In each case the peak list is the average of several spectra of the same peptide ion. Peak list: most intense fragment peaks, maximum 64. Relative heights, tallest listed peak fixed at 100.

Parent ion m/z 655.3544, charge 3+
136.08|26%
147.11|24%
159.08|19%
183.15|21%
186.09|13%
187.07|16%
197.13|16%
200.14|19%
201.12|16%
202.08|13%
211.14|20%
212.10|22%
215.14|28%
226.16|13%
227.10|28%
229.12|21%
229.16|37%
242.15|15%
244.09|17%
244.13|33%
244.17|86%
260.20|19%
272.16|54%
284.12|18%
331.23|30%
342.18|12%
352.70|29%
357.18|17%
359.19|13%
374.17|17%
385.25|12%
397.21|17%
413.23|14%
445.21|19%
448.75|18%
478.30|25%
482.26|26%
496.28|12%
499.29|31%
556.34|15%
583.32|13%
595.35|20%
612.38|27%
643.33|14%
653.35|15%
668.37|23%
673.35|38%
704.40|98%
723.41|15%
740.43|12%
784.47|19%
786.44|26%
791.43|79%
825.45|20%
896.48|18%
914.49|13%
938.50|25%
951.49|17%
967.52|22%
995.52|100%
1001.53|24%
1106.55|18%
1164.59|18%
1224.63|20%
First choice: TGLLNIQTQGFSPEFALK
Match probability: 99%
Mods: none
Formula: C90H142N22O27
Monoisotopic mass: 1963.0415 Da
Matched intensity: 54%
Bonds covered: 14 of 17
Ions assigned: y1 = 147.11 | b2 = 159.08 | int QG = 186.09 | int PE = 227.10 | int IQ = 242.15 | a3 = 244.17 | y2 = 260.20 | b3 = 272.16 | y3 = 331.23 | y6++ = 352.70 | int PEF = 374.17 | b4 = 385.25 | int PEFA = 445.21 | y4 = 478.30 | b5-NH3 = 482.26 | b5 = 499.29 | b6-NH3 = 595.35 | b6 = 612.38 | y6 = 704.40 | b7-NH3 = 723.41 | b7 = 740.43 | y7 = 791.43 | y8 = 938.50 | y9 = 995.52 | y10-NH3 = 1106.55 | y11 = 1224.63

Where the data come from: Organism of origin: Escherichia coli. Dissociation method: HCD.